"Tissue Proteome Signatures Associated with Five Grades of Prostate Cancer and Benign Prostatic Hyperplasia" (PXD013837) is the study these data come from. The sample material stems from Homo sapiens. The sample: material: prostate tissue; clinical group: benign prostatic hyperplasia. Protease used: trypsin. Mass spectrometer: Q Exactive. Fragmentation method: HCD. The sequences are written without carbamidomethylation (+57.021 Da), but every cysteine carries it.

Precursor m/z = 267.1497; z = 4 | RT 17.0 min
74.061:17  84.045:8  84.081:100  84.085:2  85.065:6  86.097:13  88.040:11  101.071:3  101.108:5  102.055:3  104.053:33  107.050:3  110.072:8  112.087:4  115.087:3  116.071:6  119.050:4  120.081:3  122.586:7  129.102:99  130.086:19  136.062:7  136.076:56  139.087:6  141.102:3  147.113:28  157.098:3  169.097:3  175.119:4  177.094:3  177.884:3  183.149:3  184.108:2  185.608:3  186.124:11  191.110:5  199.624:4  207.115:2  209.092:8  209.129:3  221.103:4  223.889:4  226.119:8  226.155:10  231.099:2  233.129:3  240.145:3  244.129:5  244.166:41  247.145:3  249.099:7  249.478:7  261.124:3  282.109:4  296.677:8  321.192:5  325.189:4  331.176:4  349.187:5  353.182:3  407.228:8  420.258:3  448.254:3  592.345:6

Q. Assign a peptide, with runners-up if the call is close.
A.
- MDKVGKYPK	98%

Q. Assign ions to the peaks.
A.
* 147.113 = y(1)
* 74.061 = y(1)++
* 244.166 = y(2)
* 122.586 = y(2)++
* 407.228 = y(3)
* 592.345 = y(5)
* 296.677 = y(5)++
* 129.102 = y(1)-H2O
* 130.086 = y(1)-NH3
* 226.155 = y(2)-H2O
* 349.187 = internal-GKY
* 448.254 = internal-VGKY
* 84.081 = imm(K-NH3)
* 88.040 = imm(D)
* 101.108 = imm(K)
* 104.053 = imm(M)
* 136.076 = imm(Y)

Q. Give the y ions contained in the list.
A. y1, y2, y3 and y5.

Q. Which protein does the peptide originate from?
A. Complement C3 (C3, P01024), residues 680 to 688.